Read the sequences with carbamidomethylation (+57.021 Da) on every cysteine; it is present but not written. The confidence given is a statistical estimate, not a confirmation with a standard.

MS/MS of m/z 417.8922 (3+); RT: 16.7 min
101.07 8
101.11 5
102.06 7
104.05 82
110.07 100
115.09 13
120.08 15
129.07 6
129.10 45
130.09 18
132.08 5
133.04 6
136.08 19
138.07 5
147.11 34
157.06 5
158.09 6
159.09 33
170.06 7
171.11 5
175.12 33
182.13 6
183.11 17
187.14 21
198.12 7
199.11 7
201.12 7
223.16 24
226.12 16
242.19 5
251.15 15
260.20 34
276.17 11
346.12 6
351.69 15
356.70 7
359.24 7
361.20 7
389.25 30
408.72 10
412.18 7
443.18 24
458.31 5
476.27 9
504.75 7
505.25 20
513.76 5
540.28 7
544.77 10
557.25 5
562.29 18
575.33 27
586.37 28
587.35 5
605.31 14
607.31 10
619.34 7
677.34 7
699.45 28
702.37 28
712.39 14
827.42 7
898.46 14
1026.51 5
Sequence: KPQADHWLTR [99%]
Formula: C56H86N18O15
Monoisotopic mass: 1250.6520 Da
Precursor mass error: +2.2 ppm
Matched intensity: 36%
Bond coverage: 9 of 9
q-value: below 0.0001
Measured neutral mass: 1250.655 Da
Order taken from the database: none
Interpreted peaks: 175.12 is y(1) +R, 276.17 is y(2) +T, 389.25 is y(3) +L, 575.33 is y(4) +W, 712.39 is y(5) +H, 356.70 is y(5)++, 827.42 is y(6) +D, 898.46 is y(7) +A, 1026.51 is y(8) +Q, 513.76 is y(8)++, 562.29 is y(9)++ +P, 540.28 is b(5), 677.34 is b(6) +H, 158.09 is y(1)-NH3, 504.75 is y(8)-H2O++, 505.25 is y(8)-NH3++, 101.11 is a(1), 101.07 is imm Q, 110.07 is imm H, 159.09 is imm W

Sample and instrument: The peptides result from digestion with trypsin. The experiment used HCD for fragmentation.